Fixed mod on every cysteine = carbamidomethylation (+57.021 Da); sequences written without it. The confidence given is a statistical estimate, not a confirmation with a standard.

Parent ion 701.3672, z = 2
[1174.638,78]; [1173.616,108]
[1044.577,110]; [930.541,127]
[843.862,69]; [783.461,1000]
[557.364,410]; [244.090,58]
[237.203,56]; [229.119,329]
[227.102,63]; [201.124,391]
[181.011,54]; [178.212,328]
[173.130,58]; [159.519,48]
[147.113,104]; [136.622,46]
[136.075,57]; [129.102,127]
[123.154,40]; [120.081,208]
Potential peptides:
1. VEENFPEPSIIK | confident, 99%
Mods: none
Formula: C64H100N14O21
Mass error: +0.8 ppm
Explained intensity: 74%
Backbone bonds with an ion: 5 of 11
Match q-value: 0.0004
Source protein: Uncharacterized protein LOC113503390 (LOC113503390, A0A7E5WL96)
Protein positions: 488-499
Taxon: Trichoplusia ni
Measured neutral mass: 1400.720 Da
Order not shown by the fragments: V1-E2, N4-F5, P6-E7, P8-I11
Peaks accounted for:
[1174.638,78] "unknown"; [1173.616,108] "y10"
[1044.577,110] "y9"; [930.541,127] "unknown"
[843.862,69] "unknown"; [783.461,1000] "y7"
[557.364,410] "y5"; [244.090,58] "unknown"
[237.203,56] "unknown"; [229.119,329] "b2"
[227.102,63] "int PE"; [201.124,391] "a2"
[181.011,54] "unknown"; [178.212,328] "unknown"
[173.130,58] "unknown"; [159.519,48] "unknown"
[147.113,104] "y1"; [136.622,46] "unknown"
[136.075,57] "unknown"; [129.102,127] "y1-H2O"
[123.154,40] "unknown"; [120.081,208] "F immonium"

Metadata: Species listed for the study: Spodoptera frugiperda and Trichoplusia ni. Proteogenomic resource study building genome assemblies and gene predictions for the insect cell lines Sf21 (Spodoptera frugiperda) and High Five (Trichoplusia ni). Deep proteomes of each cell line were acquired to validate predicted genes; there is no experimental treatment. Conditions of this sample: strain: High Five; material: cells; extract: tryptic peptides, high pH reversed-phase prefractionated; method: MaxQuant Andromeda peak list, HCD FTMS. Digestion protease: trypsin. Fragments with a clear isotope pattern were recalculated as singly charged ions.